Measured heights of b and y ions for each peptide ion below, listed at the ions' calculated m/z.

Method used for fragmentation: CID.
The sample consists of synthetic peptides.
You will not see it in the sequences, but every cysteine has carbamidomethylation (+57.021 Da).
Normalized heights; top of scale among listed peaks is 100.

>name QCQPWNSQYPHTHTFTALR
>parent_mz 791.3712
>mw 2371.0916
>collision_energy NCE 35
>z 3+
# | m/z (Th) | intensity | assignment
1 | 288.2030 | 2 | y2+
2 | 289.0965 | 3 | b2+
3 | 304.1818 | 1 | y5++
4 | 359.2401 | 1 | y3+
5 | 417.1551 | 5 | b3+
6 | 423.2350 | 2 | y7++
7 | 460.2878 | 1 | y4+
8 | 473.7589 | 1 | y8++
9 | 514.2078 | 2 | b4+
10 | 542.2883 | 2 | y9++
11 | 590.8147 | 19 | y10++
12 | 607.3562 | 3 | y5+
13 | 672.3464 | 12 | y11++
14 | 700.2872 | 2 | b5+
15 | 708.4039 | 3 | y6+
16 | 736.3757 | 6 | y12++
17 | 764.3253 | 7 | b12++
18 | 779.8917 | 47 | y13++
19 | 814.3301 | 2 | b6+
20 | 832.8548 | 1 | b13++
21 | 836.9131 | 18 | y14++
22 | 845.4628 | 4 | y7+
23 | 883.3786 | 1 | b14++
24 | 901.3621 | 1 | b7+
25 | 929.9528 | 6 | y15++
26 | 946.5105 | 3 | y8+
27 | 978.4792 | 100 | y16++
28 | 1007.4366 | 1 | b16++
29 | 1029.4207 | 1 | b8+
30 | 1042.5084 | 13 | y17++
31 | 1042.9552 | 13 | b17++
32 | 1083.5695 | 1 | y9+
33 | 1099.4973 | 1 | b18++
34 | 1122.5238 | 3 | y18++
35 | 1180.6222 | 7 | y10+
36 | 1192.4840 | 3 | b9+
37 | 1289.5367 | 1 | b10+
38 | 1343.6855 | 1 | y11+
39 | 1471.7440 | 1 | y12+

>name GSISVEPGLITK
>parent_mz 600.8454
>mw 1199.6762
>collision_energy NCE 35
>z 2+
# | m/z (Th) | intensity | assignment
1 | 248.1605 | 10 | y2+
2 | 258.1448 | 3 | b3+
3 | 345.1768 | 11 | b4+
4 | 361.2445 | 14 | y3+
5 | 379.2263 | 1 | y7++
6 | 444.2453 | 19 | b5+
7 | 472.2766 | 6 | y9++
8 | 474.3286 | 3 | y4+
9 | 528.8186 | 19 | y10++
10 | 531.3501 | 2 | y5+
11 | 572.3346 | 3 | y11++
12 | 573.2878 | 28 | b6+
13 | 628.4028 | 82 | y6+
14 | 670.3406 | 1 | b7+
15 | 727.3621 | 1 | b8+
16 | 757.4454 | 100 | y7+
17 | 840.4462 | 12 | b9+
18 | 856.5139 | 31 | y8+
19 | 943.5459 | 41 | y9+
20 | 953.5302 | 13 | b10+
21 | 1054.5779 | 3 | b11+
22 | 1056.6299 | 1 | y10+

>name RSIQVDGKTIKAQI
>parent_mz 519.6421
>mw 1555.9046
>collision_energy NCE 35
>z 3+
# | m/z (Th) | intensity | assignment
1 | 230.1499 | 1 | y4++
2 | 243.1452 | 6 | b4++
3 | 244.1404 | 2 | b2+
4 | 260.1605 | 2 | y2+
5 | 292.6794 | 1 | b5++
6 | 331.1976 | 2 | y3+
7 | 337.2158 | 2 | y6++
8 | 350.1928 | 1 | b6++
9 | 357.2245 | 8 | b3+
10 | 401.2633 | 4 | y7++
11 | 429.7740 | 56 | y8++
12 | 442.7511 | 3 | b8++
13 | 459.2926 | 11 | y4+
14 | 485.2831 | 26 | b4+
15 | 487.2875 | 7 | y9++
16 | 536.8217 | 2 | y10++
17 | 549.8170 | 17 | b10++
18 | 572.3766 | 17 | y5+
19 | 584.3515 | 21 | b5+
20 | 613.8644 | 11 | b11++
21 | 649.3830 | 13 | b12++
22 | 657.3930 | 3 | y12++
23 | 673.4243 | 46 | y6+
24 | 699.3784 | 100 | b6+
25 | 713.4122 | 14 | b13++
26 | 756.3999 | 15 | b7+
27 | 801.5193 | 1 | y7+
28 | 858.5407 | 3 | y8+
29 | 884.4948 | 7 | b8+
30 | 973.5677 | 2 | y9+
31 | 985.5425 | 1 | b9+
32 | 1072.6361 | 1 | y10+
33 | 1098.6266 | 1 | b10+
34 | 1200.6947 | 1 | y11+

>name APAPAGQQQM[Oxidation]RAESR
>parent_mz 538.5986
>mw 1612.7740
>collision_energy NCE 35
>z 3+
# | m/z (Th) | intensity | assignment
1 | 169.0972 | 6 | b2+
2 | 175.1190 | 1 | y1+
3 | 196.1004 | 1 | y3++
4 | 240.1343 | 8 | b3+
5 | 262.1510 | 6 | y2+
6 | 309.6695 | 1 | y5++
7 | 337.1870 | 1 | b4+
8 | 383.1872 | 1 | y6++
9 | 408.2242 | 1 | b5+
10 | 447.2165 | 1 | y7++
11 | 462.2307 | 1 | y4+
12 | 465.2456 | 1 | b6+
13 | 511.2458 | 3 | y8++
14 | 575.2751 | 1 | y9++
15 | 576.7826 | 1 | b11++
16 | 593.3042 | 2 | b7+
17 | 603.7858 | 7 | y10++
18 | 612.3011 | 1 | b12++
19 | 639.3044 | 8 | y11++
20 | 676.8224 | 11 | b13++
21 | 687.8307 | 100 | y12++
22 | 720.3384 | 1 | b14++
23 | 721.3628 | 1 | b8+
24 | 723.3493 | 47 | y13++
25 | 771.8757 | 4 | y14++
26 | 849.4213 | 1 | b9+

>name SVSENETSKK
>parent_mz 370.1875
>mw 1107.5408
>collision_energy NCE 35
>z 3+
# | m/z (Th) | intensity | assignment
1 | 138.1075 | 1 | y2++
2 | 147.1128 | 2 | y1+
3 | 181.6235 | 1 | y3++
4 | 187.1077 | 100 | b2+
5 | 232.1474 | 6 | y4++
6 | 274.1397 | 3 | b3+
7 | 275.2078 | 1 | y2+
8 | 296.6687 | 1 | y5++
9 | 353.6901 | 12 | y6++
10 | 362.2398 | 27 | y3+
11 | 403.1823 | 1 | b4+
12 | 418.2114 | 7 | y7++
13 | 481.7249 | 4 | b9++
14 | 511.2617 | 16 | y9++
15 | 517.2253 | 1 | b5+
16 | 592.3301 | 1 | y5+
17 | 646.2679 | 1 | b6+
18 | 706.3730 | 3 | y6+
19 | 747.3156 | 1 | b7+
20 | 834.3476 | 1 | b8+
21 | 835.4156 | 1 | y7+

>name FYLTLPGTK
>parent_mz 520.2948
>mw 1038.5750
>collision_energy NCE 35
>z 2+
# | m/z (Th) | intensity | assignment
1 | 147.1128 | 1 | y1+
2 | 201.6210 | 1 | y4++
3 | 248.1605 | 1 | y2+
4 | 258.1630 | 1 | y5++
5 | 305.1819 | 1 | y3+
6 | 308.6869 | 1 | y6++
7 | 311.1390 | 46 | b2+
8 | 365.2289 | 2 | y7++
9 | 402.2347 | 16 | y4+
10 | 424.2231 | 17 | b3+
11 | 446.7606 | 1 | y8++
12 | 515.3188 | 5 | y5+
13 | 525.2708 | 1 | b4+
14 | 616.3665 | 45 | y6+
15 | 638.3548 | 6 | b5+
16 | 729.4505 | 100 | y7+
17 | 735.4076 | 1 | b6+
18 | 792.4291 | 1 | b7+
19 | 892.5139 | 3 | y8+
20 | 893.4767 | 2 | b8+

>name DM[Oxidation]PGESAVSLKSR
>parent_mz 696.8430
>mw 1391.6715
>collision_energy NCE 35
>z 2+
# | m/z (Th) | intensity | assignment
1 | 262.1510 | 2 | y2+
2 | 263.0696 | 2 | b2+
3 | 345.2189 | 1 | y6++
4 | 360.1224 | 1 | b3+
5 | 380.7374 | 1 | y7++
6 | 390.2459 | 3 | y3+
7 | 417.1439 | 1 | b4+
8 | 424.2534 | 1 | y8++
9 | 488.7747 | 1 | y9++
10 | 503.3300 | 8 | y4+
11 | 517.2855 | 4 | y10++
12 | 546.1865 | 2 | b5+
13 | 565.8118 | 100 | y11++
14 | 566.2712 | 100 | b11++
15 | 590.3621 | 8 | y5+
16 | 609.7872 | 1 | b12++
17 | 633.2184 | 5 | b6+
18 | 639.3295 | 52 | y12++
19 | 689.4304 | 6 | y6+
20 | 704.2556 | 1 | b7+
21 | 760.4676 | 4 | y7+
22 | 803.3240 | 2 | b8+
23 | 847.4996 | 14 | y8+
24 | 890.3560 | 2 | b9+
25 | 976.5422 | 2 | y9+
26 | 1003.4401 | 1 | b10+
27 | 1033.5636 | 3 | y10+
28 | 1130.6165 | 20 | y11+
29 | 1131.5350 | 10 | b11+
30 | 1218.5671 | 1 | b12+